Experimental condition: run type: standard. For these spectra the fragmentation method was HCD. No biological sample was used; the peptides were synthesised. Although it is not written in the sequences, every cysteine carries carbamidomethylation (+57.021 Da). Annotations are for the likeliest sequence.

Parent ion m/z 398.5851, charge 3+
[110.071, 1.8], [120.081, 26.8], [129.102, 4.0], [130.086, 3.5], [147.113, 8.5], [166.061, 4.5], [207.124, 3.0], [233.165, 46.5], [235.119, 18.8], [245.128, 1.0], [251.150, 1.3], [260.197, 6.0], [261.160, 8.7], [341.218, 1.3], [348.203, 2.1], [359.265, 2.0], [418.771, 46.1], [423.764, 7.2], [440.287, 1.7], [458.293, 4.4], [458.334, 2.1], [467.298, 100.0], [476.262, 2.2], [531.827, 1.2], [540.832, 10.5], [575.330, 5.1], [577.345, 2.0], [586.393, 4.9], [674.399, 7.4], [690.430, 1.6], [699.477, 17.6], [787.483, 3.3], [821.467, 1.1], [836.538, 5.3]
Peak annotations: y1 +K at 147.11; y2 +I at 260.20; y3 +V at 359.27; y4 +V at 458.33; y5 +Q at 586.39; y6 +I at 699.48; y7 +H at 836.54; y7++ at 418.77; y8++ +P at 467.30; y9++ +F at 540.83; b2 +LF at 261.16; y1-H2O at 129.10; y1-NH3 at 130.09; a2 at 233.17; PH-CO internal at 207.12; PH internal at 235.12; FP internal at 245.13; HI internal at 251.15; IQV internal at 341.22; PHI internal at 348.20; IQVV internal at 440.29; PHIQ internal at 476.26; PHIQV internal at 575.33; PHIQVV internal at 674.40; immonium H at 110.07; immonium F at 120.08
Putative peptide: LFPHIQVVIK
Chance of being right: 0.99
Formula: C59H96N14O12 | Calculated monoisotopic mass: 1192.7332 Da | Precursor error: +0.2 ppm | Intensity explained: 93% | Cleavages seen: 9 of 9 | Observed mass: 1192.733 Da | Order not shown by the fragments: none